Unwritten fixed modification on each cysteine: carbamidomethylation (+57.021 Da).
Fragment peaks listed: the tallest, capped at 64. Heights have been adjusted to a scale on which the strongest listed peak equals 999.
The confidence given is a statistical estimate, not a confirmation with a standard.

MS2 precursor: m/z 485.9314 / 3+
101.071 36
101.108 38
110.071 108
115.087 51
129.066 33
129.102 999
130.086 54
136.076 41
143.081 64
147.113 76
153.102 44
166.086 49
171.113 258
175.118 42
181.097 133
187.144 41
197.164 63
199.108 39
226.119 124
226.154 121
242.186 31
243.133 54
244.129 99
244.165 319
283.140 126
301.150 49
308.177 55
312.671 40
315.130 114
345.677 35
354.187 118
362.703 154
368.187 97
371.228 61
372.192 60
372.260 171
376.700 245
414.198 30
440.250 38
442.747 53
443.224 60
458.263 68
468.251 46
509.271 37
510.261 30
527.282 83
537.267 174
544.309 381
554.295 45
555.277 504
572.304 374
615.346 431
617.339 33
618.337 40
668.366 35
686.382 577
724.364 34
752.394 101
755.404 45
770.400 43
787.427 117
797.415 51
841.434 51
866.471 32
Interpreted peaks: 147.11 [y_1], 244.17 [y_2], 372.26 [y_3], 544.31 [y_5], 615.35 [y_6], 308.18 [y_6 2+], 686.38 [y_7], 787.43 [y_8], 442.75 [y_9 2+], 242.19 [b_2], 371.23 [b_3], 458.26 [b_4], 572.30 [b_5], 770.40 [b_7], 841.43 [b_8], 129.10 [y_1-H2O], 130.09 [y_1-NH3], 226.15 [y_2-H2O], 527.28 [y_5-NH3], 668.37 [y_7-H2O], 866.47 [y_9-H2O], 440.25 [b_4-H2O], 554.30 [b_5-H2O], 555.28 [b_5-NH3], 752.39 [b_7-H2O], 376.70 [b_7-H2O 2+], 101.11 [a_1], 101.07 [internal AG-CO], 115.09 [internal AA-CO], 129.07 [internal AG], 143.08 [internal AA], 171.11 [internal PT-CO], 181.10 [internal PT-H2O], 199.11 [internal PT], 243.13 [internal IE], 244.13 [internal DK], 301.15 [internal GDK], 315.13 [internal AAGD]
Sequence: KIESNPTAAGDKPK (confident)
PTMs: none | Calculated monoisotopic mass: 1454.7729 Da | Mass error: -0.4 ppm | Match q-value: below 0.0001 | Residues whose order the peaks leave open: K1-I2, G10-D11

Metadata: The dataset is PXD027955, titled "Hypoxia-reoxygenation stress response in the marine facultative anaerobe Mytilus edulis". Organism: Mytilus edulis. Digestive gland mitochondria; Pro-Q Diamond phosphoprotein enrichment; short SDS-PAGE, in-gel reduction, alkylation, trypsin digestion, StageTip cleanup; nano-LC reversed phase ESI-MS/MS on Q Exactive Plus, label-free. Experimental condition: material: digestive gland mitochondria; extract: phosphoprotein enrichment; treatment: hypoxia-reoxygenation (10 min anoxia, 15 min reoxygenation). Digestion: trypsin.